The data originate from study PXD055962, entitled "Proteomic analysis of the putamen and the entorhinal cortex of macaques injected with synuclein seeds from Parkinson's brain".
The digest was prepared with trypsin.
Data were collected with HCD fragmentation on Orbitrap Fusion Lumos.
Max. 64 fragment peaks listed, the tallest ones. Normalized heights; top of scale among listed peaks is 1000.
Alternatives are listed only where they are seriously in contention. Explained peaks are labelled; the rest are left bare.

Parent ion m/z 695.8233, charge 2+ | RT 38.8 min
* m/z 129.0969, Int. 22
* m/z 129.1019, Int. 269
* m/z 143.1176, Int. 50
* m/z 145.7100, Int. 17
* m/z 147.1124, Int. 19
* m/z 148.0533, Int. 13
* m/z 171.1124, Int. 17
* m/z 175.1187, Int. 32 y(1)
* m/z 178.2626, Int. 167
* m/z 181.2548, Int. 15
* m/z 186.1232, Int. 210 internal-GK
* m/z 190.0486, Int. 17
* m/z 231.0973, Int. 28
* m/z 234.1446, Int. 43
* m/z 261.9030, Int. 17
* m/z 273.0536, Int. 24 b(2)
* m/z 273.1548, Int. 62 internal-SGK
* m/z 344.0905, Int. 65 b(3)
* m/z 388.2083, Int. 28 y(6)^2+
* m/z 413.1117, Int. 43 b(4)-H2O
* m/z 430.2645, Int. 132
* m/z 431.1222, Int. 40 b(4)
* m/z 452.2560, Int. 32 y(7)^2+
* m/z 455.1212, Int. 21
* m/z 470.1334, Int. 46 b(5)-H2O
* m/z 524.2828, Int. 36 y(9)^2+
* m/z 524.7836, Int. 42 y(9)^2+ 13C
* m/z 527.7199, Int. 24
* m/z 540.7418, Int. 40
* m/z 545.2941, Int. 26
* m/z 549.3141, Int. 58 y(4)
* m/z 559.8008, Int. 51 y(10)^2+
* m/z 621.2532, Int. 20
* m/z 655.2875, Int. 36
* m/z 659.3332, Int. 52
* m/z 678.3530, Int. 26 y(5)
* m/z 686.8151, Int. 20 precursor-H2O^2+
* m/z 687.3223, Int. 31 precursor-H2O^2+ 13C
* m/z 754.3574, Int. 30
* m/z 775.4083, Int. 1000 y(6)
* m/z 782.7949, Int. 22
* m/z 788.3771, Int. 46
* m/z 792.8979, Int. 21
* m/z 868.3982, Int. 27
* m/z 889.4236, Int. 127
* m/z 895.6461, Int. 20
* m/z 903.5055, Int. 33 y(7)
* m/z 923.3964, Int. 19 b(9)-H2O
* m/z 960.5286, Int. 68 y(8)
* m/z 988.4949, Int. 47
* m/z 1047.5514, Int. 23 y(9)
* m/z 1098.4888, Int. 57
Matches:
1. C[Pyro-carbamidomethyl]EASGKPEVQFR	moderate, 75%
2. something unlisted	very weak, 25%